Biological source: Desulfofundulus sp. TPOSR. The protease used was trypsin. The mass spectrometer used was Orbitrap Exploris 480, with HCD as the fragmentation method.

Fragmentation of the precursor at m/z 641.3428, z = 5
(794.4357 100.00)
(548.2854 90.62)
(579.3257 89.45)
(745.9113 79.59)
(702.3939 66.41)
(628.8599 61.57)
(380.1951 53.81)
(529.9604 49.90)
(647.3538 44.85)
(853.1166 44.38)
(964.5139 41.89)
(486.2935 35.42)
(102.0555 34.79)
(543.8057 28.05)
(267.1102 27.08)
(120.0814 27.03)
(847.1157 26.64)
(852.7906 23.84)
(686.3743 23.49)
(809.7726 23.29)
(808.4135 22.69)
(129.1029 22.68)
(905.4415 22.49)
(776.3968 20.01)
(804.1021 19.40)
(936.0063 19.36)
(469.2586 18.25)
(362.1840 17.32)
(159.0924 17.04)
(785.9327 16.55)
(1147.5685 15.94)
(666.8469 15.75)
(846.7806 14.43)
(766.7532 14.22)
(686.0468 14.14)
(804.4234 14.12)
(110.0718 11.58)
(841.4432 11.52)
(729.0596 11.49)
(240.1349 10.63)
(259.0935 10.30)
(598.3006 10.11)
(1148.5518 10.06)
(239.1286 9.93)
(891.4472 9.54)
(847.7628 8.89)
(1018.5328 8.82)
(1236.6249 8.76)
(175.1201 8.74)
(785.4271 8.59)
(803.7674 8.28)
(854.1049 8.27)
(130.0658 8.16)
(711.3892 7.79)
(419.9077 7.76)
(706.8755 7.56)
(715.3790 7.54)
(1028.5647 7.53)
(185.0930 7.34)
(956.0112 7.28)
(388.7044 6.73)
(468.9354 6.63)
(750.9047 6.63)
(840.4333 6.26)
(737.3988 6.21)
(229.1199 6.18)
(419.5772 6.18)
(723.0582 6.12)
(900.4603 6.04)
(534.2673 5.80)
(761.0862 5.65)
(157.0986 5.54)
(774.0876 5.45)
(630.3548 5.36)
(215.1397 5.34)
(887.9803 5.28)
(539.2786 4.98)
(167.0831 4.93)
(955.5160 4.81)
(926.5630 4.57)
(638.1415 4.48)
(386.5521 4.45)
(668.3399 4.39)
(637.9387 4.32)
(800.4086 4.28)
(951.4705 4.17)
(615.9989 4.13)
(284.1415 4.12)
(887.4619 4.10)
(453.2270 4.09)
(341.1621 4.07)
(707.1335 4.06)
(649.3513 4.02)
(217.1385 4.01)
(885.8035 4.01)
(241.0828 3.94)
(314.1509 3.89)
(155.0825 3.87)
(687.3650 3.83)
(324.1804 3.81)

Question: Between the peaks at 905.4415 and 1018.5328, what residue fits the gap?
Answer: The spacing comes out at 113.0913. That corresponds to leucine or isoleucine (L/I), residue mass 113.0841.

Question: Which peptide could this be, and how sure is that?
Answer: HEIPAVEELEKGPWPSFVADAKQEALRR [secure]

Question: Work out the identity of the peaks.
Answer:
175.1201  y1
486.2935  y8(2+)
543.8057  y9(2+)
579.3257  y10(2+)
386.5521  y10(3+)
628.8599  y11(2+)
419.5772  y11(3+)
702.3939  y12(2+)
745.9113  y13(2+)
794.4357  y14(2+)
529.9604  y14(3+)
936.0063  y16(2+)
964.5139  y17(2+)
1028.5647  y18(2+)
686.0468  y18(3+)
729.0596  y19(3+)
766.7532  y20(3+)
809.7726  y21(3+)
852.7906  y22(3+)
885.8035  y23(3+)
267.1102  b2
380.1951  b3
239.1286  b4(2+)
548.2854  b5
647.3538  b6
324.1804  b6(2+)
776.3968  b7
388.7044  b7(2+)
905.4415  b8
453.2270  b8(2+)
1018.5328  b9
1147.5685  b10
666.8469  b12(2+)
715.3790  b13(2+)
808.4135  b14(2+)
539.2786  b14(3+)
900.4603  b16(2+)
737.3988  y13-NH3(2+)
785.4271  y14-H2O(2+)
785.9327  y14-NH3(2+)
955.5160  y17-H2O(2+)
956.0112  y17-NH3(2+)
362.1840  b3-H2O
891.4472  b16-H2O(2+)
637.9387  prec-NH3(5+)
155.0825  int GP
157.0986  int PS-CO
167.0831  int PS-H2O
185.0930  int PS
229.1199  int VE
241.0828  int EE-H2O
259.0935  int EE
284.1415  int PW
341.1621  int GPW
469.2586  int KGPW
102.0555  imm(E)
110.0718  imm(H)
120.0814  imm(F)
159.0924  imm(W)
419.9077  y11(3+) iso1
638.1415  prec-NH3(5+) iso1

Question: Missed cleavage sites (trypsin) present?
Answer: 3 left uncut: after K11, K22 and R27.

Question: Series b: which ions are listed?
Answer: b2, b3, b4, b5, b6, b7, b8, b9, b10, b12, b13, b14 and b16.